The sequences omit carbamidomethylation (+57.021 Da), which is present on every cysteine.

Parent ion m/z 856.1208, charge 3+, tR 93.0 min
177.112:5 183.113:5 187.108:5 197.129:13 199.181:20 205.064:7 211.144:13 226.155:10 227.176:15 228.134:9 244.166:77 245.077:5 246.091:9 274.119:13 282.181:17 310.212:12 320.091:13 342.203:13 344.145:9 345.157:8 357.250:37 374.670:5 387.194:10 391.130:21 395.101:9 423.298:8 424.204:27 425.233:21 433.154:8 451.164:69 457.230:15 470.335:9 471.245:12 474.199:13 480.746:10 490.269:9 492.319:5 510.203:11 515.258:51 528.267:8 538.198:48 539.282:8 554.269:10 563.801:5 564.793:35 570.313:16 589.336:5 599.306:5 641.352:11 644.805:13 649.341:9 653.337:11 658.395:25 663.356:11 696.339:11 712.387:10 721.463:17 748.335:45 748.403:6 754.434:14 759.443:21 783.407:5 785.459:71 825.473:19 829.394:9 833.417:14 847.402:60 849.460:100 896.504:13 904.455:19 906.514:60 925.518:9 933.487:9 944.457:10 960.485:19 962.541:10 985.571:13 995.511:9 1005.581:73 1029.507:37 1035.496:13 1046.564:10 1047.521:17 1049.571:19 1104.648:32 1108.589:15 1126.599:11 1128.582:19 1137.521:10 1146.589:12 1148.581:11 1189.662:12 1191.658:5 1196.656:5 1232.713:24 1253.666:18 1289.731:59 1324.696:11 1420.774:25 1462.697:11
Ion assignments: 244.166 y(2) | 357.250 y(3) | 470.335 y(4) | 658.395 y(6) | 759.443 y(7) | 906.514 y(8) | 1005.581 y(9) | 1104.648 y(10) | 1232.713 y(12) | 1289.731 y(13) | 1420.774 y(14) | 205.064 b(2) | 320.091 b(3) | 391.130 b(4) | 538.198 b(5) | 748.335 b(7) | 847.402 b(8) | 960.485 b(9) | 1047.521 b(10) | 1146.589 b(11) | 1462.697 b(15) | 226.155 y(2)-H2O | 474.199 b(5)-CH4SO | 783.407 b(8)-CH4SO | 829.394 b(8)-H2O | 1029.507 b(10)-H2O | 1128.582 b(11)-H2O | 510.203 a(5) | 187.108 int(SV) | 199.181 int(LL-CO) | 211.144 int(PL) | 227.176 int(LL) | 228.134 int(GAV) | 246.091 int(MGG) | 310.212 int(PLV) | 345.157 int(VMGG) | 423.298 int(PLVL)
Best match: M[Oxidation]GDAFPLVLSVMGGAVVFTGMLLPK
Certainty: 99%
Mods: oxidation on M1
Monoisotopic mass: 2565.3409 Da
Precursor mass error: -0.1 ppm
Matched intensity: 48%
Bond coverage: 19 of 24
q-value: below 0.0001
From protein: Hypoxanthine-guanine phosphoribosyltransferase (hprT, Q0K6Q4)
Location: 38-62
Protein's organism: Cupriavidus necator
Stretches of unproven order: M1-G2, P6-L7, G14-A15, G20-M21, P24-K25

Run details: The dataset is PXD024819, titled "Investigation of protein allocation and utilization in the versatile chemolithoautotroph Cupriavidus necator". This sample is of Cupriavidus necator H16 origin. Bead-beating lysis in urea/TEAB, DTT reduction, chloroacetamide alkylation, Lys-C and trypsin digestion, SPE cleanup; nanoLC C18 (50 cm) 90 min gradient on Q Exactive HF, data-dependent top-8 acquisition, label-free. Experimental condition: strain: H16 (DSM 428); genome: GCA_000009285.2; material: whole cells; setting: chemostat steady state; medium: minimal medium, ammonium limitation (fructose carbon source); dilution rate: 0.20 per hour. The protease here was trypsin. Instrument and fragmentation method: Q Exactive HF, HCD.